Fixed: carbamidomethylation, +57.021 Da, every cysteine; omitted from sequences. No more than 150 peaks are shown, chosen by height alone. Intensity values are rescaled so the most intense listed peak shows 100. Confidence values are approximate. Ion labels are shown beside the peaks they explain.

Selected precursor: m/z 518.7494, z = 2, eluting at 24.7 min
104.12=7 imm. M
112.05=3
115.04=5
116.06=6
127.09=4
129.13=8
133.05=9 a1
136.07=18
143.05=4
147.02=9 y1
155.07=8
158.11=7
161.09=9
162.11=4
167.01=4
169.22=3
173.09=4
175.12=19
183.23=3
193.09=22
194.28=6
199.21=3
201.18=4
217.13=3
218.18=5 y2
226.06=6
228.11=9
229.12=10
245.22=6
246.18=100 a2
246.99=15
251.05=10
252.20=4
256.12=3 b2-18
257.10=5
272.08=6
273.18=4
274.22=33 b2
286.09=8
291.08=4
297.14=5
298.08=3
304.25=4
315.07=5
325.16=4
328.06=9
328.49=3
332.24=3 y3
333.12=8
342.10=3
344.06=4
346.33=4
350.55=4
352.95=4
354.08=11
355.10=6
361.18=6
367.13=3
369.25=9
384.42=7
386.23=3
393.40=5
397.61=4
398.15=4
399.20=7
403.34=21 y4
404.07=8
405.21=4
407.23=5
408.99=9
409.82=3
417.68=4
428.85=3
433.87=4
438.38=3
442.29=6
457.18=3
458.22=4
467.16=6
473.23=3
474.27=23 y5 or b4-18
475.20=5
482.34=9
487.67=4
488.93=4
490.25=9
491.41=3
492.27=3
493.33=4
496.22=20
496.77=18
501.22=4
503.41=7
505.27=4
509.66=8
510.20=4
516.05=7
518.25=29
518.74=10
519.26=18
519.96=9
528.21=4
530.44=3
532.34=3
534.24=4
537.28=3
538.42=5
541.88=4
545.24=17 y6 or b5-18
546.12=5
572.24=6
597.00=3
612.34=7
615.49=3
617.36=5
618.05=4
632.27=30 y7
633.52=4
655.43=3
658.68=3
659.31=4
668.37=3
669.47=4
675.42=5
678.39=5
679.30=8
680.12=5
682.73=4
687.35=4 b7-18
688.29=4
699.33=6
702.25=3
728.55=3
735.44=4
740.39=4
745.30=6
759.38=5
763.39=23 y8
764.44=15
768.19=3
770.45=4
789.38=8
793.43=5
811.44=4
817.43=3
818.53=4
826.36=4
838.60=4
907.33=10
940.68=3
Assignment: CLMSAAANAK 99%
Mods: only the fixed ones
Chemical formula: C41H73N13O14S2
Calculated monoisotopic mass: 1035.4841 Da
Precursor error: +0.1 ppm
Intensity explained: 26%
Bond coverage: 6 of 9
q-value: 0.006
Organism: Chlamydomonas reinhardtii
Measured neutral mass: 1035.484 Da
Order not shown by the fragments: C1-L2, S4-A6

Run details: The sample comes from Chlamydomonas reinhardtii. Sample conditions: material: cells; genotype: expressing Venus-3xFLAG-tagged chloroplast protein; treatment: anti-FLAG affinity purification; medium: TP medium, air bubbling, 150 umol photons m-2 s-1 light; extract: FLAG pull-down eluate, in-gel tryptic digest. Protease: trypsin. Measured on Orbitrap Fusion Lumos. Fragment masses are of low resolution, good to about 0.5 m/z.